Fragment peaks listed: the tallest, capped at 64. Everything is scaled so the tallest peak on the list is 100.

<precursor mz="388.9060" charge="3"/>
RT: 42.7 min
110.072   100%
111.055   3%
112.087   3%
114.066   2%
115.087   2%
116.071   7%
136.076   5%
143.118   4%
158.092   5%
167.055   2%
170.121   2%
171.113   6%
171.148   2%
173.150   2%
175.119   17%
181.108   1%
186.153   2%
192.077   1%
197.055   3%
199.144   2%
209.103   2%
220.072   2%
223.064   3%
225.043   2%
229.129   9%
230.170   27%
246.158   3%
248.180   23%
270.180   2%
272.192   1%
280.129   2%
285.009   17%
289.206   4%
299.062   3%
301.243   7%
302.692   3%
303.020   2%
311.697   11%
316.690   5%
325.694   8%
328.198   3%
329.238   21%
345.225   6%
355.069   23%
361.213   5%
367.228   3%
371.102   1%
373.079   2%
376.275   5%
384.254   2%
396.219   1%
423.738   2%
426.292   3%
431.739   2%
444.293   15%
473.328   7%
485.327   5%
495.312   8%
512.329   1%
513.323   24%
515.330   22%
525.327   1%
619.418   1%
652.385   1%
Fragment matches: y1 (175.119); y2 (246.158); y3 (345.225); y4 (444.293); y5 (515.330); y6 (652.385); b1 (329.238); b2 (426.292); b3 (513.323); b4++ (325.694); b5++ (361.213); y1-NH3 (158.092); y2-NH3 (229.129); y3-NH3 (328.198); b3-H2O (495.312); b4-H2O++ (316.690); a1 (301.243); a3 (485.327); AV-CO internal (143.118); AV internal (171.113); VV-CO internal (171.148); HA-CO internal (181.108); VV internal (199.144); HA internal (209.103); AVV internal (270.180); imm(H) (110.072); imm(R-NH3) (112.087); whole tag (230.170)
Best candidate: (tmt)-VPSHAVVAR
Match probability: 99%
Calculated mass: 1163.6978 Da | Cleavages seen: 8 of 8 | Measured neutral mass: 1163.696 Da

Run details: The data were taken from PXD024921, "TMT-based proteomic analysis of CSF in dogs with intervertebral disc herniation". Taxonomy: Canis lupus familiaris. CSF proteins (35 µg) reduced, alkylated, acetone-precipitated, trypsin-digested, TMT 10-plex labelled with pooled internal standard (131); nano-LC on 50 cm PepMap C18, 120 min gradient, Q Exactive Plus positive DDA Top8. Experimental condition: material: cerebrospinal fluid; multiplexed groups: intervertebral disc herniation and healthy control, with pooled internal standard. Proteins were digested with trypsin. Which instrument? Q Exactive Plus.